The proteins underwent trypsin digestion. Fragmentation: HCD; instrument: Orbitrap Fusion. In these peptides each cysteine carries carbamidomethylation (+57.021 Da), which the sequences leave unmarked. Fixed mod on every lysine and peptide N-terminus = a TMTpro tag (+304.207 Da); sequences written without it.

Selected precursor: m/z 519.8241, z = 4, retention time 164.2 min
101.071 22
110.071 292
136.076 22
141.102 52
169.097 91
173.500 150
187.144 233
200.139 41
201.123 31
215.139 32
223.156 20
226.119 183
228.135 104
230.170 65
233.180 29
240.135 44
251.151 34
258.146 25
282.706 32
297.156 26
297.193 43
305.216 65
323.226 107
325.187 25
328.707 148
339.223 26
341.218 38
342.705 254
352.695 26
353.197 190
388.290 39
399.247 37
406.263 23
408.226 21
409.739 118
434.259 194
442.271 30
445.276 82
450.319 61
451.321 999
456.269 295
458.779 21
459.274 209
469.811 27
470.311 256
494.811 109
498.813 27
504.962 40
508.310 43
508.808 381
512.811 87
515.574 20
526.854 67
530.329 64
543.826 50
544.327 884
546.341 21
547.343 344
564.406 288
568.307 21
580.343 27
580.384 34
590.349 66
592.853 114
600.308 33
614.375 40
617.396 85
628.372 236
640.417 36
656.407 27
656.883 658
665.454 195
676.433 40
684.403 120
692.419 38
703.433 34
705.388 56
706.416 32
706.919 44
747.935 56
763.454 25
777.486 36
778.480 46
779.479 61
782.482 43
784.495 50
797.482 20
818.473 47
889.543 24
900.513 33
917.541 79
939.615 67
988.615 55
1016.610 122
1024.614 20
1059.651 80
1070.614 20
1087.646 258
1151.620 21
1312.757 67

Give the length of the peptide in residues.
Length: 14 residues.

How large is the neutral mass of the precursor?
Using (m/z − 1.00728) × 4, the mass is 2075.267 Da.

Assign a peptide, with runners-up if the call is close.
* REDLVVAPAGVTLK 99%

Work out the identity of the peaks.
451.321 (y1 +K), 564.406 (y2 +L), 282.706 (y2²⁺), 665.454 (y3 +T), 705.388 (b3 +RED), 353.197 (b3²⁺), 818.473 (b4 +L), 409.739 (b4²⁺), 917.541 (b5 +V), 459.274 (b5²⁺), 1016.610 (b6 +V), 508.808 (b6²⁺), 1087.646 (b7 +A), 544.327 (b7²⁺), 592.853 (b8²⁺ +P), 628.372 (b9²⁺ +A), 1312.757 (b10 +G), 656.883 (b10²⁺), 706.416 (b11²⁺ +V), 900.513 (b5-NH3), 1070.614 (b7-NH3), 747.935 (b12-H2O²⁺), 889.543 (a5), 988.615 (a6), 1059.651 (a7), 141.102 (int(AP-CO)), 169.097 (int(AP)), 187.144 (int(TL-CO)), 201.123 (int(VT)), 215.139 (int(TL)), 226.119 (int(PAG)), 228.135 (int(AGV)), 240.135 (int(APA)), 258.146 (int(GVT)), 297.156 (int(APAG)), 325.187 (int(PAGV)), 305.216 (cleaved tag), 706.919 (b11²⁺+i)

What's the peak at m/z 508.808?
It is b6²⁺ at m/z 508.808: the first 6 residues (REDLVV), charge 2+.

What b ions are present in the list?
b3, b4, b5, b6, b7, b8, b9, b10 and b11.

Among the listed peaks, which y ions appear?
y1, y2 and y3.